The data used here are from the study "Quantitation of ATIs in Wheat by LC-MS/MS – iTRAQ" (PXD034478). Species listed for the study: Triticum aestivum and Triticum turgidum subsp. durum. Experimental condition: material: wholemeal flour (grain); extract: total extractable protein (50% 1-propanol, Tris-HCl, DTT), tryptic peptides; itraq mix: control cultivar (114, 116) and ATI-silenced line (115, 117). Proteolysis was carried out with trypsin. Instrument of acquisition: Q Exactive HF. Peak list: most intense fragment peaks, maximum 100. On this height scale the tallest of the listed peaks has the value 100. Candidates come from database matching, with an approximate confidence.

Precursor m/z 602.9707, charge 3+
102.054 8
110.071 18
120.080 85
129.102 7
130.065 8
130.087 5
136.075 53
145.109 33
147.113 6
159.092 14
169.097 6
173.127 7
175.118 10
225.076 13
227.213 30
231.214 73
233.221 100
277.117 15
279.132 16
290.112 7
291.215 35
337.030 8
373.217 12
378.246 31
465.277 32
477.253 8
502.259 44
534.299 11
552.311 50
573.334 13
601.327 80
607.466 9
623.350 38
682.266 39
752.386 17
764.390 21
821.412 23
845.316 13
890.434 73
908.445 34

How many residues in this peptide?
14 residues in total.

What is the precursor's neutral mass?
Using (m/z − 1.00728) × 3, the mass is 1805.890 Da.

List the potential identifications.
(itraq4)-LDEVYGSFEASSSK(itraq4)
Confidence in the match: 99%

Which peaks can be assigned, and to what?
102.054 = imm(E) | 120.080 = imm(F) | 136.075 = imm(Y) | 145.109 = whole tag | 277.117 = int FE | 291.215 = y1+ | 373.217 = b2+ | 378.246 = y2+ | 465.277 = y3+ | 502.259 = b3+ | 534.299 = y4-H2O+ | 552.311 = y4+ | 573.334 = a4+ | 601.327 = b4+ | 623.350 = y5+ | 752.386 = y6+ | 764.390 = b5+ | 821.412 = b6+ | 890.434 = b7-H2O+ | 908.445 = b7+

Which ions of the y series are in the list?
y1, y2, y3, y4, y5 and y6.

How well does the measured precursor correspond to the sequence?
The error is -1.3 ppm, given a calculated m/z of 602.9715.

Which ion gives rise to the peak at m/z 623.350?
The peak at m/z 623.350 is the ion y5+, which here means the last 5 residues (ASSSK), charge 1+.